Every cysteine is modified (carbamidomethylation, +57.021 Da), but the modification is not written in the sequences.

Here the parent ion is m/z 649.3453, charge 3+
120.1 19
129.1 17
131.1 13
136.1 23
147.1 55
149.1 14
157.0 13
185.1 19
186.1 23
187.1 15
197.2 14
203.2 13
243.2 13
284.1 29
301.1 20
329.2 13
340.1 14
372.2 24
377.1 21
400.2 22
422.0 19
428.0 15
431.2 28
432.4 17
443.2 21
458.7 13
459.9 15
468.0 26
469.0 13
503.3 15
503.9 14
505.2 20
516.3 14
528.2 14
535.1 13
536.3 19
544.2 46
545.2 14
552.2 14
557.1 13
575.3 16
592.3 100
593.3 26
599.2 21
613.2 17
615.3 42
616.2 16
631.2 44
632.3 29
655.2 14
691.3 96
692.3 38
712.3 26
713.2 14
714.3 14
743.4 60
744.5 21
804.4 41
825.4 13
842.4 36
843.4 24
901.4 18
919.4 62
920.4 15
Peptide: SPVFIAQVGQDLVSQTEK
Assignment confidence: confident
Not ruled out: none in contention
Monoisotopic mass: 1945.0157 Da; Error: -0.8 ppm; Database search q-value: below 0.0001; Taxon: Mus musculus; Stretches of unproven order: S1-P2, G9-Q10, T16-E17
Explained peaks:
120.1	F immonium
129.1	y1-H2O
147.1	y1
157.0	a2
185.1	b2
284.1	b3
377.1	y3
431.2	b4
505.2	y4
544.2	b5
545.2	b5 13C
592.3	y5
593.3	y5 13C
615.3	b6
616.2	b6 13C
691.3	y6
692.3	y6 13C
743.4	b7
744.5	b7 13C
804.4	y7
825.4	b8-NH3
842.4	b8
843.4	b8 13C
901.4	y8-H2O
919.4	y8
920.4	y8 13C

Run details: Origin (species): Mus musculus. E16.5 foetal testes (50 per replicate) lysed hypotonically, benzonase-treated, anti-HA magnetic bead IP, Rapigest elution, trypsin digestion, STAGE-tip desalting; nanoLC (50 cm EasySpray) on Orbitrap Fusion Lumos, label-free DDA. The sample: material: foetal testis; time: embryonic day 16.5; genotype: Spocd1 HA-tagged (Spocd1HA/+); treatment: benzonase; extract: anti-HA immunoprecipitation. Proteins were subjected to digestion with trypsin. Spectra were acquired by HCD fragmentation; the instrument was Orbitrap Fusion Lumos. Fragments were measured at unit resolution, so match them within 0.5 m/z.